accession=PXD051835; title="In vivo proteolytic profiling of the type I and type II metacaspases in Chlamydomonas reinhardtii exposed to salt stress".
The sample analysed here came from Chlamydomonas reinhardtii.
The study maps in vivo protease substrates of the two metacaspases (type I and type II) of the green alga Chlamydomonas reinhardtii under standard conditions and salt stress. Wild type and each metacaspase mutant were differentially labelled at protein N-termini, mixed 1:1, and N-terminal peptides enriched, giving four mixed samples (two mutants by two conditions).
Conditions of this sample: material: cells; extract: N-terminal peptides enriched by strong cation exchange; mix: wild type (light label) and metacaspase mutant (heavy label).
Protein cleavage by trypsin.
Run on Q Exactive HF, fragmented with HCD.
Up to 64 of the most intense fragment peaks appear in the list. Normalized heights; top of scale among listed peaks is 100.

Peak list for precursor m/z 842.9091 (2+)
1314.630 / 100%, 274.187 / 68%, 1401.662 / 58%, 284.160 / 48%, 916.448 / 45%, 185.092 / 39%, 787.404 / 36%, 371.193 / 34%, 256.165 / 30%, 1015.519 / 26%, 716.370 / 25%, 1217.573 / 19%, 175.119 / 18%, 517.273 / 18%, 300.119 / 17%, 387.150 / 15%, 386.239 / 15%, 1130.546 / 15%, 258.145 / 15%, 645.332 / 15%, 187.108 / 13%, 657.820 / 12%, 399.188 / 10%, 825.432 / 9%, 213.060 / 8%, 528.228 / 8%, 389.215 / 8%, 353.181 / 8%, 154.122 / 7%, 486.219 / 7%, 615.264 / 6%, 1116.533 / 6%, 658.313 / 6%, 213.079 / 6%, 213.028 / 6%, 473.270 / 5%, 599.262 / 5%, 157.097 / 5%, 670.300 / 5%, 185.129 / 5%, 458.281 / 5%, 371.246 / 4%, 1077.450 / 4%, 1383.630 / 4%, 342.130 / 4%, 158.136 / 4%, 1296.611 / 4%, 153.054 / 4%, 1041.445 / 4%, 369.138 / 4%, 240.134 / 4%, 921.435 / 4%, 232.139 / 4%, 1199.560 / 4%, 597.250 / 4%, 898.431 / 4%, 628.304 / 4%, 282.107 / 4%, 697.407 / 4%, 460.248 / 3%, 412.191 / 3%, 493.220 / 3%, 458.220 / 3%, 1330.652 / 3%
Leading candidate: [Acetyl]-AAVSPSDVEAAQGADVR
Estimated confidence: high, 99%
Share of listed intensity explained: 82%
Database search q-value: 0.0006
From protein: Uncharacterized protein (CHLRE_01g018350v5, A0A2K3E5W8)
Fragment assignments:
- 175.12: y1+
- 274.19: y2+
- 389.22: y3+
- 460.25: y4+
- 517.27: y5+
- 645.33: y6+
- 716.37: y7+
- 787.40: y8+
- 916.45: y9+
- 1015.52: y10+
- 1130.55: y11+
- 1217.57: y12+
- 1314.63: y13+
- 657.82: y13++
- 1401.66: y14+
- 185.09: b2+
- 284.16: b3+
- 371.19: b4+
- 670.30: b7+
- 1296.61: b14+
- 628.30: y6-NH3+
- 1199.56: y12-H2O+
- 353.18: b4-H2O+
- 157.10: a2+
- 256.17: a3+
- 187.11: int. VS
- 240.13: int. AVS-H2O
- 258.15: int. AVS
- 282.11: int. PSD-H2O
- 300.12: int. PSD
- 387.15: int. SPSD
- 399.19: int. PSDV
- 528.23: int. PSDVE